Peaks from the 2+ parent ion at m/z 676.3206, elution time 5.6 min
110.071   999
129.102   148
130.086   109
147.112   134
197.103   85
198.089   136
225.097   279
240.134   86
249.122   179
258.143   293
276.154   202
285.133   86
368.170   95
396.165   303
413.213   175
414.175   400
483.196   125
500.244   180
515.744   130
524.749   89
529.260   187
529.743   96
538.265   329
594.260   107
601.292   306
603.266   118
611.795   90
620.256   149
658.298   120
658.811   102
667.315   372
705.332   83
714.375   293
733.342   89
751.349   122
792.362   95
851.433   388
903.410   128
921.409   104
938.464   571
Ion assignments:
110.071	imm H
129.102	y(1)-H2O
130.086	y(1)-NH3
147.112	y(1)
197.103	int. HS-CO
225.097	int. HS
249.122	a(2)
258.143	y(2)-H2O
276.154	y(2)
285.133	int. FH
396.165	b(3)-H2O
413.213	y(3)
414.175	b(3)
483.196	b(4)-H2O
500.244	y(4)
529.260	y(9)-H2O 2+
529.743	b(9)-H2O 2+
538.265	y(9) 2+
594.260	b(10)-H2O 2+
601.292	y(5)
603.266	b(10) 2+
611.795	y(10) 2+
620.256	b(5)-H2O
667.315	precursor-H2O 2+
714.375	y(6)
733.342	b(6)-H2O
751.349	b(6)
851.433	y(7)
921.409	b(8)-H2O
938.464	y(8)
Rank 1: EFHSHLTSHEK - near certain, 99%
Formula: C59H86N18O19 | Error: -3.7 ppm | Matched intensity: 87% | Protein's organism: Homo sapiens | Observed mass: 1350.627 Da | Stretches of unproven order: none

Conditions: Sample organism: Homo sapiens. Recorded for this sample: strain: HEK293; material: cells; extract: total proteome; method: SILAC labelling; fraction: 13. Enzyme used for proteolysis: trypsin. The data were collected using HCD fragmentation.